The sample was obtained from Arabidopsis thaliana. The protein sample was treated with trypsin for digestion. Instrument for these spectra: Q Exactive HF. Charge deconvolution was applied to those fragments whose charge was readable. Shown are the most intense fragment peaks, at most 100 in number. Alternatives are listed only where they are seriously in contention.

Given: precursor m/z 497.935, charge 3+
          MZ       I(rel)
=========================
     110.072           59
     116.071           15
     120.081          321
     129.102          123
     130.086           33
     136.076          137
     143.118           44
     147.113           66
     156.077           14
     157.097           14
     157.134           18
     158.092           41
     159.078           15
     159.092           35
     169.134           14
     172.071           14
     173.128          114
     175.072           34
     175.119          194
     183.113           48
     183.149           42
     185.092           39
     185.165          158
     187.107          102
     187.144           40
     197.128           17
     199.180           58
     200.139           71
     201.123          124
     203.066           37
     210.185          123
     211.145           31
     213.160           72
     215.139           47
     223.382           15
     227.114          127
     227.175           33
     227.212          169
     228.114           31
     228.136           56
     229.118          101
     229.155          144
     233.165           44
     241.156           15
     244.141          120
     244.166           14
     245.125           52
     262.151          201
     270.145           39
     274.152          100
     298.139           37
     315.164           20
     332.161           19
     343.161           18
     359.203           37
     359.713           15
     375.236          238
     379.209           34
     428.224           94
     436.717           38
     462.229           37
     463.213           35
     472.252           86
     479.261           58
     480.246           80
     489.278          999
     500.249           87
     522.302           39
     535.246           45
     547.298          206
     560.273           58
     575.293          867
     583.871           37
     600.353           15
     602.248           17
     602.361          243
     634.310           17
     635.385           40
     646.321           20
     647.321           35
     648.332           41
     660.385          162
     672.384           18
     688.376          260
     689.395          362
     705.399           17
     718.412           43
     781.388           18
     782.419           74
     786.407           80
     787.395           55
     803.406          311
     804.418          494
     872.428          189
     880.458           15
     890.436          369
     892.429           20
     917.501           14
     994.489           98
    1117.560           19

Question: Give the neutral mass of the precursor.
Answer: 1490.783 Da, which is the difference m/z − 1.00728 multiplied by 3.

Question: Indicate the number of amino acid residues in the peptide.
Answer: The peptide has 13 residues.

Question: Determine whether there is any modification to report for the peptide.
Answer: No, there is none to report.

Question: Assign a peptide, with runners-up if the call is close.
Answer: SRPSFLDSLNISR
Certainty: 99%

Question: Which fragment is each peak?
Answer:
- 120.081: Imm-F
- 157.097: internal PS-CO
- 158.092: y1-NH3
- 173.128: internal SL-CO
- 175.072: internal DS-CO
- 175.119: y1
- 183.113: internal SL-H2O
- 185.092: internal PS
- 200.139: internal LN-CO
- 201.123: internal SL
- 203.066: internal DS
- 227.114: b2-NH3
- 228.114: b2-NH3 M+1
- 228.136: internal LN
- 229.118: internal LD
- 244.141: b2
- 245.125: y2-NH3
- 262.151: y2
- 315.164: internal SLN
- 332.161: internal PSF
- 375.236: y3
- 428.224: b4
- 436.717: b8-H2O++
- 472.252: y4-NH3
- 489.278: y4
- 547.298: a5
- 560.273: internal PSFLD
- 575.293: b5
- 602.361: y5
- 660.385: a6
- 688.376: b6
- 689.395: y6
- 786.407: y7-H2O
- 787.395: y7-NH3
- 803.406: b7
- 804.418: y7
- 872.428: b8-H2O
- 890.436: b8
- 917.501: y8
- 1117.560: b10

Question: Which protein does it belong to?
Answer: Protein BLISTER (BLI, Q9LIQ9), residues 260 to 272 (not unique: other genes encoding it, 2).

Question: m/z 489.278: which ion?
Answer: m/z 489.278 = y4; the last 4 residues (NISR), charge 1+.